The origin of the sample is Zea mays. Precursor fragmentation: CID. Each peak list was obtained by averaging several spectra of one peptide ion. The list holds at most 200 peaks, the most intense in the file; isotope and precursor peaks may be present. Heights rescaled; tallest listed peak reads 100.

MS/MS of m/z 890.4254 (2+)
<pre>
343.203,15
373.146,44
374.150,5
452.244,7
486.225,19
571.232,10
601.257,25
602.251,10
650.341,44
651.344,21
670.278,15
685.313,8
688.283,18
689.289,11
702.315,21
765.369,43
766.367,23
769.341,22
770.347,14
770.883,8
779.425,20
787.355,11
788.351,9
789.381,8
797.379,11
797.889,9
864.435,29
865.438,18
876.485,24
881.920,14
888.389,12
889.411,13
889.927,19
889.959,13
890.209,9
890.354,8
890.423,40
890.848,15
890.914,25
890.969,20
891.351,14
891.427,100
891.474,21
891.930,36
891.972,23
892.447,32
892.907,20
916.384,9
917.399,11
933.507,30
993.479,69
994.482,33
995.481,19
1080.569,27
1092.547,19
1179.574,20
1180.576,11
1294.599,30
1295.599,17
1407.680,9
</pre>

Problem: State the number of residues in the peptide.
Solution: Number of residues: 16.

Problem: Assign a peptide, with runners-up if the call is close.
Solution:
1. DAWLDSVEVDPTYAAK, 0.99

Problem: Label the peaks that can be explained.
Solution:
* 373.146 = b3
* 374.150 = b3 M+1
* 452.244 = y4
* 486.225 = b4
* 601.257 = b5
* 602.251 = b5 M+1
* 650.341 = y6
* 651.344 = y6 M+1
* 670.278 = b6-H2O
* 688.283 = b6
* 689.289 = b6 M+1
* 765.369 = y7
* 766.367 = y7 M+1
* 769.341 = b7-H2O
* 770.347 = b7-H2O M+1
* 787.355 = b7
* 788.351 = b7 M+1
* 797.379 = y14++
* 797.889 = y14++ M+1
* 864.435 = y8
* 865.438 = y8 M+1
* 888.389 = a8
* 890.423 = precursor++
* 890.914 = precursor++ M+1
* 916.384 = b8
* 917.399 = b8 M+1
* 993.479 = y9
* 994.482 = y9 M+1
* 995.481 = y9 M+2
* 1092.547 = y10
* 1179.574 = y11
* 1180.576 = y11 M+1
* 1294.599 = y12
* 1295.599 = y12 M+1
* 1407.680 = y13

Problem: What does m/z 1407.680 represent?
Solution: The ion y13 gives the peak at m/z 1407.680; it corresponds to the last 13 residues (LDSVEVDPTYAAK), charge 1+.

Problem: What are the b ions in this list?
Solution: b3, b4, b5, b6, b7 and b8.

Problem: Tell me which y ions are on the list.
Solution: y4, y6, y7, y8, y9, y10, y11, y12, y13 and y14.